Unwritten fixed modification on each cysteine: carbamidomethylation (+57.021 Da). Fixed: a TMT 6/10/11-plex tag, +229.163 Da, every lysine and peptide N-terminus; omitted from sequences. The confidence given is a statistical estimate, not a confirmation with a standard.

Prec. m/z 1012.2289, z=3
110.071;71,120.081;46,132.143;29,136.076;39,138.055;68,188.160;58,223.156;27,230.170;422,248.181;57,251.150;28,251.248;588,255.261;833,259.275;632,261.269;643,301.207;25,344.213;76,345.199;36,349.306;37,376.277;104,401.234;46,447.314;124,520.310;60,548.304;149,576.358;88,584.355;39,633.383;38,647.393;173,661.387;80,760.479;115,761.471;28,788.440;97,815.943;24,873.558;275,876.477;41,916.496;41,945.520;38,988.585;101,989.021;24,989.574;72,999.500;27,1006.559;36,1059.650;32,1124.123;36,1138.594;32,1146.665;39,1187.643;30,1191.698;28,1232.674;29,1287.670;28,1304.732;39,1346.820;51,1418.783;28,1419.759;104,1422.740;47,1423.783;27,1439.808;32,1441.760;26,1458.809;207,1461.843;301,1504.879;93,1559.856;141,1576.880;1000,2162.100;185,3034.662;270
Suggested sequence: NGFIQSLKDDPSQSAN(+0.98)LLAEAK [highly likely]
Mods: deamidation on N16
Backbone bonds with an ion: 17 of 21
Protein match: Immunoglobulin G-binding protein A (spa, P38507)
Species: Staphylococcus aureus
Observed mass: 3033.665 Da
Ion assignments: b10 (1576.880) | intact tag (230.170) | b9 (1461.843) | y6 (873.558) | precursor (3034.662) | y12 (1458.809) | b16 (2162.100) | y4 (647.393) | b3 (548.304) | b10-NH3 (1559.856) | y2 (447.314) | y5 (760.479) | y1 (376.277) | y7 (988.585) | y3 (576.358) | b4 (661.387) | b1 (344.213) | b7 (989.574) | a3 (520.310) | b8 (1346.820) | immonium F (120.081) | b2 (401.234) | b6 (876.477) | y9 (1146.665) | precursor-NH3³⁺ (1006.559) | y18²⁺ (1187.643) | y12-NH3 (1441.760)

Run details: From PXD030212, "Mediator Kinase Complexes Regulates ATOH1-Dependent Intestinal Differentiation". Source organism: Mus musculus. Sample conditions: material: small intestinal organoids. Digestion protease: trypsin. Spectra from Orbitrap Exploris 480.